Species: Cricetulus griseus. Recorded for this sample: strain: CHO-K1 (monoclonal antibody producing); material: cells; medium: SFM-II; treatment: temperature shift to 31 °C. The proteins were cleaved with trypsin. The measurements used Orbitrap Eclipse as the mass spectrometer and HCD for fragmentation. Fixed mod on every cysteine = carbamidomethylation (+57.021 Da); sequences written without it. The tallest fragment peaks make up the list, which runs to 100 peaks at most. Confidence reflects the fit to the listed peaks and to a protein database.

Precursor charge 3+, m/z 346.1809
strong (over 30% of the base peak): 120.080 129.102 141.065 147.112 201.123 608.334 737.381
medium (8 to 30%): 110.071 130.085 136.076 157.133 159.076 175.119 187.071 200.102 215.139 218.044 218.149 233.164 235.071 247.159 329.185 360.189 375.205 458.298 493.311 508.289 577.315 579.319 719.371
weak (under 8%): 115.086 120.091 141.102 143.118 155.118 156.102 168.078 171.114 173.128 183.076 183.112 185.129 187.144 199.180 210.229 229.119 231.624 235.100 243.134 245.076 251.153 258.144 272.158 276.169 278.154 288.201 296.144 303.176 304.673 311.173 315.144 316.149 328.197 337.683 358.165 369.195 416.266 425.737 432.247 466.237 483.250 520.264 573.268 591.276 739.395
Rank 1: ADIEDFKAK
Confidence in the match: firm, 99%
Chemical formula: C46H73N11O16
Cleavages seen: 7 of 8
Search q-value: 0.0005
Cleavage: one end was not made by the enzyme
Order not shown by the fragments: F6-K7
Ion assignments: y2-17 at 201.123, y1-18 at 129.102, F immonium at 120.080, y6 at 737.381, y1 at 147.112, y5 at 608.334, y1-17 at 130.085, y6-18(2+) at 360.189, y4(2+) at 247.159, a2 at 159.076, b2 at 187.071, y4 at 493.311, y2 at 218.149, y6-18 at 719.371, int IE-28 at 215.139, int IE at 243.134, int DI at 229.119, y7(2+) at 425.737, int FK at 276.169, int ED at 245.076, y8(2+) at 483.250, y5(2+) at 304.673, y6(2+) at 369.195, a3 at 272.158